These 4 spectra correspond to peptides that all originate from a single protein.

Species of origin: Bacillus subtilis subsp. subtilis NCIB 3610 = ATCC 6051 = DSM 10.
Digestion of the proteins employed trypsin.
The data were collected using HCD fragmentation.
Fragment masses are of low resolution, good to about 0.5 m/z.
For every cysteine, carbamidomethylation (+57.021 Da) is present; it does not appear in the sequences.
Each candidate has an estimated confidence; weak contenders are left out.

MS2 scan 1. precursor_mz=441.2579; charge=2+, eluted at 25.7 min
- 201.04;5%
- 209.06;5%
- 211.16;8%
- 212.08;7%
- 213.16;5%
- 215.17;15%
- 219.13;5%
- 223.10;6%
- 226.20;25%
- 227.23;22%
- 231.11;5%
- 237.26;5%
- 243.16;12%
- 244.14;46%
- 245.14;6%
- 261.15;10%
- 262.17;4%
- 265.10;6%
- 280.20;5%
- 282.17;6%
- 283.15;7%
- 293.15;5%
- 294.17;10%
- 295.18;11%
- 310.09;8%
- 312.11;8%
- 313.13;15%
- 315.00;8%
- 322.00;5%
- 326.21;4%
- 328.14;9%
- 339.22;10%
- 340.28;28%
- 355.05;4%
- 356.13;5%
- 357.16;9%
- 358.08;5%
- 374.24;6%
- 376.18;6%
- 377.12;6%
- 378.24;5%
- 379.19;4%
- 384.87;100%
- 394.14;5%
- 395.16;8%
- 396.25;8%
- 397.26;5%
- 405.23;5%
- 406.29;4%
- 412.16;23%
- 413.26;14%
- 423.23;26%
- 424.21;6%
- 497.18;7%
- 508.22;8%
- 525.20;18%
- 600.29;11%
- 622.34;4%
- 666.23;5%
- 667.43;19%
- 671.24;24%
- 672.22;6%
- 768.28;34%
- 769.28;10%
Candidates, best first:
1) LPANEIPK (prob. 0.99)
Fragment ions:
ion	m/z
b2	211.16
y2	244.14
b3	282.17
y3-H2O	339.22
y3	357.16
y7++	384.87
b4	396.25
a5	497.18
b5-NH3	508.22
b5	525.20
y5	600.29
y6	671.24
y6 M+1	672.22
y7	768.28
y7 M+1	769.28

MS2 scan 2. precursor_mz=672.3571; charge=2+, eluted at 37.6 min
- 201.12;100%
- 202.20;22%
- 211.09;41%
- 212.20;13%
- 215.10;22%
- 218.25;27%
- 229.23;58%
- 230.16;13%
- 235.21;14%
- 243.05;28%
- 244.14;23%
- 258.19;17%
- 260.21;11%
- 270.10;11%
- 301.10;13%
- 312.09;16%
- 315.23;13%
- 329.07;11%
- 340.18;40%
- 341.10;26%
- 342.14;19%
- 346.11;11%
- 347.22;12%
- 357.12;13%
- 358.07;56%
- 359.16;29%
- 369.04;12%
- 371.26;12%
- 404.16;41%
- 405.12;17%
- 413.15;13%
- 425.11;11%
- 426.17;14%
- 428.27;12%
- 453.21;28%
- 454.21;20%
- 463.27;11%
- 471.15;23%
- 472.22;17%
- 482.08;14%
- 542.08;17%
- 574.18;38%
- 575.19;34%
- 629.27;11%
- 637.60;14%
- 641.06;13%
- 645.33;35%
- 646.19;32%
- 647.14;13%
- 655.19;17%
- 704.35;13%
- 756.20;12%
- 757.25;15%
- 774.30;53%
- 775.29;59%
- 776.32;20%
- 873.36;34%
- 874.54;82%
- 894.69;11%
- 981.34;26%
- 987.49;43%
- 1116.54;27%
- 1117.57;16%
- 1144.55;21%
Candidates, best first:
1) EVELVEAGIGEAK (prob. 0.99)
Fragment ions:
ion	m/z
a2	201.12
b2-H2O	211.09
b2	229.23
y3-H2O	329.07
y3	347.22
b3	358.07
y4	404.16
b4-H2O	453.21
b4	471.15
y6	574.18
y7	645.33
y8-NH3	757.25
y8	774.30
y9	873.36

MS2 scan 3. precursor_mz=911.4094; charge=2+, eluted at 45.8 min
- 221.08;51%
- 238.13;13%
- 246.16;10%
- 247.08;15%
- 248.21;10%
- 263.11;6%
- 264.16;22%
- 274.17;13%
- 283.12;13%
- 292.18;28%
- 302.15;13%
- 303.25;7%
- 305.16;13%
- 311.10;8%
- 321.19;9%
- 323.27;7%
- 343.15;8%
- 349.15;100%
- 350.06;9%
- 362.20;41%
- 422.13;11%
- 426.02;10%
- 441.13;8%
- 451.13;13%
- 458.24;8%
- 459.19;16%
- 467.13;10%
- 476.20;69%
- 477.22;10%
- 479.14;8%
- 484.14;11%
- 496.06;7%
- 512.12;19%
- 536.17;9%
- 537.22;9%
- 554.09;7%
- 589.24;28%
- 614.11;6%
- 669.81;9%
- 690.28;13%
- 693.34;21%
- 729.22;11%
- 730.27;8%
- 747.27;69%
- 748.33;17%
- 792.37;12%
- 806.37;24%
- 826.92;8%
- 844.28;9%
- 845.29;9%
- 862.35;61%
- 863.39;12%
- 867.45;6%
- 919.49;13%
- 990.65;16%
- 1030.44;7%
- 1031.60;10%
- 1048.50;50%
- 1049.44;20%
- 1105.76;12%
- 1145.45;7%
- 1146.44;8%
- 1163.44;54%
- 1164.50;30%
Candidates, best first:
1) GYQYFDWDGTINGGTK (prob. 0.99)
Fragment ions:
ion	m/z
b2	221.08
y3	305.16
a3	321.19
b3	349.15
b3 M+1	350.06
y4	362.20
y5-H2O	458.24
y5-NH3	459.19
y5	476.20
y5 M+1	477.22
a4	484.14
b4	512.12
y6	589.24
y7	690.28
y8	747.27
y8 M+1	748.33
y9	862.35
y9 M+1	863.39
y10-H2O	1030.44
y10	1048.50
y10 M+1	1049.44
y11-H2O	1145.45
y11-NH3	1146.44
y11	1163.44
y11 M+1	1164.50

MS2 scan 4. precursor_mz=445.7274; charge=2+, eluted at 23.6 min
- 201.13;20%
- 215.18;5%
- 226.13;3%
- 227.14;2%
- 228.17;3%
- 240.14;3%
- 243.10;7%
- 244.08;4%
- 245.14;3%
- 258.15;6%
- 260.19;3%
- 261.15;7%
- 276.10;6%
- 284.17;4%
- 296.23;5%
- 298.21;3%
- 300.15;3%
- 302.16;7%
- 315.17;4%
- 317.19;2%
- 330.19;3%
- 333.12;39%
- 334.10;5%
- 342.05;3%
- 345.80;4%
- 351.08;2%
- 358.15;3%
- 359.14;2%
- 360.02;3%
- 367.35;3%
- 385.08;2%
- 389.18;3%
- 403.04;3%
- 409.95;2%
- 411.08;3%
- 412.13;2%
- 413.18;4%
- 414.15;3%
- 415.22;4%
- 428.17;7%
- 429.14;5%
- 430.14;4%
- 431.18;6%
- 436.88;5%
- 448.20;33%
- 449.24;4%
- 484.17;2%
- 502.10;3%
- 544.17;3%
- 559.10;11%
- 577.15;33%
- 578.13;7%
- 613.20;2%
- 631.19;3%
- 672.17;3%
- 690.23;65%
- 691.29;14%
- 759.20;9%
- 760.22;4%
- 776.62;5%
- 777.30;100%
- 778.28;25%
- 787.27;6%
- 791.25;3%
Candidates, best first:
1) LSLEDGEK (prob. 0.99)
Fragment ions:
ion	m/z
b2	201.13
y2	276.10
b3-H2O	296.23
y3	333.12
y4-NH3	431.18
y4	448.20
y4 M+1	449.24
y5-H2O	559.10
y5	577.15
y5 M+1	578.13
y6	690.23
y6 M+1	691.29
y7	777.30
y7 M+1	778.28

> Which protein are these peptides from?
Minor extracellular protease Vpr (vpr, P29141).

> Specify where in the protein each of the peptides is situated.
LPANEIPK (117-124), EVELVEAGIGEAK (381-393), LSLEDGEK (453-460), GYQYFDWDGTINGGTK (761-776).

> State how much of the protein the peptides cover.
Of the 806 residues in the protein, the peptides cover 45, or 6%.